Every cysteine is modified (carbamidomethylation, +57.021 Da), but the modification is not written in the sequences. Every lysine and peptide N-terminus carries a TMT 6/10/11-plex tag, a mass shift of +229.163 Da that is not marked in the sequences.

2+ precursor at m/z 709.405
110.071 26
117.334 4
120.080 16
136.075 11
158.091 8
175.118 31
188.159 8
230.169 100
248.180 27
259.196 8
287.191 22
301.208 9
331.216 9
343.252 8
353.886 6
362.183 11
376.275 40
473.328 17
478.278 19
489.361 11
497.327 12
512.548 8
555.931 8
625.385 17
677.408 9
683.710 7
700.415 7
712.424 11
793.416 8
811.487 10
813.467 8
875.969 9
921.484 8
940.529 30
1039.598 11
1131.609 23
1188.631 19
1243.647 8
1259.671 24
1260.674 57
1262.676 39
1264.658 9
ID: GPLQSVQ[+0.9840]VFGR - 0.99
Modified residues: deamidation on Q7
Molecular formula: C61[13C]4H105N16[15N]O18
Intensity explained: 47%
Precursor neutral mass: 1416.795 Da
Stretches of unproven order: P2-L3, F9-G10
Identified fragments:
110.071 26 ?
117.334 4 ?
120.080 16 immonium F
136.075 11 ?
158.091 8 y1-NH3
175.118 31 y1
188.159 8 ?
230.169 100 cleaved tag
248.180 27 ?
259.196 8 a1
287.191 22 b1
301.208 9 ?
331.216 9 ?
343.252 8 ?
353.886 6 ?
362.183 11 y3-NH3
376.275 40 ?
473.328 17 ?
478.278 19 y4
489.361 11 ?
497.327 12 b3
512.548 8 ?
555.931 8 ?
625.385 17 b4
677.408 9 ?
683.710 7 ?
700.415 7 ?
712.424 11 b5
793.416 8 y7
811.487 10 b6
813.467 8 ?
875.969 9 ?
921.484 8 y8
940.529 30 b7
1039.598 11 b8
1131.609 23 y10
1188.631 19 ?
1243.647 8 ?
1259.671 24 ?
1260.674 57 ?
1262.676 39 ?
1264.658 9 ?

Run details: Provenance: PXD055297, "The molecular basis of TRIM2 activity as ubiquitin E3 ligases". Organisms in this study: Homo sapiens and Mus musculus. Sample conditions: method: TMT isobaric labelling, high pH reversed-phase fractionation, nanoLC-MS/MS DDA; fraction: fraction 3. Cleavage enzyme: trypsin. Tandem mass spectra were obtained by HCD.